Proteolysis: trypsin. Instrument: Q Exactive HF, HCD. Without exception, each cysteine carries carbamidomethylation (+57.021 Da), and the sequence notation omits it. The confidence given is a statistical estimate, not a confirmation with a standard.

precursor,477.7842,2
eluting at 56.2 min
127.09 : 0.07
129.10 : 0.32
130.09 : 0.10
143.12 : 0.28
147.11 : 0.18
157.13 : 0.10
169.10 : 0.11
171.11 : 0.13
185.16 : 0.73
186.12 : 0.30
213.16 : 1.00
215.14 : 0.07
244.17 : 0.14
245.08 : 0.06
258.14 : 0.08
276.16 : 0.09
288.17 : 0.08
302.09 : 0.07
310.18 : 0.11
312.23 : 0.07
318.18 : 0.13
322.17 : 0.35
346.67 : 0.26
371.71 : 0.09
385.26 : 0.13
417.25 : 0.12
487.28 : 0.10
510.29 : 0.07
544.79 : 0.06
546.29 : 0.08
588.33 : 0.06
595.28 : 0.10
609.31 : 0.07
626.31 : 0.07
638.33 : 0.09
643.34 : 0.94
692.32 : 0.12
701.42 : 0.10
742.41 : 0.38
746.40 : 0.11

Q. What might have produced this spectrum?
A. LVVPEVNGK (99%)

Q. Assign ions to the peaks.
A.
147.11,y1
318.18,y3
417.25,y4
546.29,y5
643.34,y6
322.17,y6++
742.41,y7
371.71,y7++
213.16,b2
312.23,b3
129.10,y1-H2O
130.09,y1-NH3
186.12,y2-H2O
626.31,y6-NH3
185.16,a2

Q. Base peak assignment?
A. The peak at m/z 213.16 is b2: the first 2 residues (LV), charge 1+.

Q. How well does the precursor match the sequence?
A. m/z (calc) = 477.7846; error = -0.8 ppm.